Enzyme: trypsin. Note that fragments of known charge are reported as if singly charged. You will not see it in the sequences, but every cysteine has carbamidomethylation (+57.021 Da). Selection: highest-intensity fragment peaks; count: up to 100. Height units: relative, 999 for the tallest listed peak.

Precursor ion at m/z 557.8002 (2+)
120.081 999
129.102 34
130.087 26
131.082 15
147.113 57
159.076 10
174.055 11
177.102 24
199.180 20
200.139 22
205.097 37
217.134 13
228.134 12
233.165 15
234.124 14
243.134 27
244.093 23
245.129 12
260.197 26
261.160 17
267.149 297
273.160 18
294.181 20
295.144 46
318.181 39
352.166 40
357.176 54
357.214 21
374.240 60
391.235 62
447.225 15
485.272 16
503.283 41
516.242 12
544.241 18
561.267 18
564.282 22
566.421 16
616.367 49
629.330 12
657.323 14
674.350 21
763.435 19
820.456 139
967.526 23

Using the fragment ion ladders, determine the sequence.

The precursor at m/z 557.8002 with charge 2+ has a neutral mass of 1113.586 Da.

y series, read from the C-terminus, starting from water plus a proton (19.018):
y1 147.113: +128.095 = K
y2 260.197: +113.084 = L/I
y3 374.240: +114.043 = N
y4 503.283: +129.043 = E
y5 616.367: +113.084 = L/I
y6 763.435: +147.068 = F
y7 820.456: +57.021 = G
y8 967.526: +147.070 = F
Subtract the last y ion from the whole peptide (MH+): 147.07 = F

Stepping through the b ions from the N-terminus, beginning from a proton (1.007):
b2 295.144: +294.137 = maybe F + F
b3 352.166: +57.022 = G

Spectrum assigned to FFGFLENIK (calc. 1113.586 Da). The masses do not tell L from I, so that choice is not read from the ladders.

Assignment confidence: confident
Assignments: 120.081 Imm-F, 267.149 a2, 820.456 y7, 374.240 y3, 147.113 y1, 357.176 LEN internal, 616.367 y5, 295.144 b2, 503.283 y4, 352.166 b3, 318.181 GFL internal, 205.097 FG internal, 129.102 y1-H2O, 243.134 LE internal, 130.087 y1-NH3, 260.197 y2, 177.102 FG-CO internal, 967.526 y8, 244.093 EN internal, 200.139 NI-CO internal, 357.214 y3-NH3, 763.435 y6, 261.160 FL internal, 485.272 y4-H2O, 233.165 FL-CO internal, 447.225 GFLE internal, 228.134 NI internal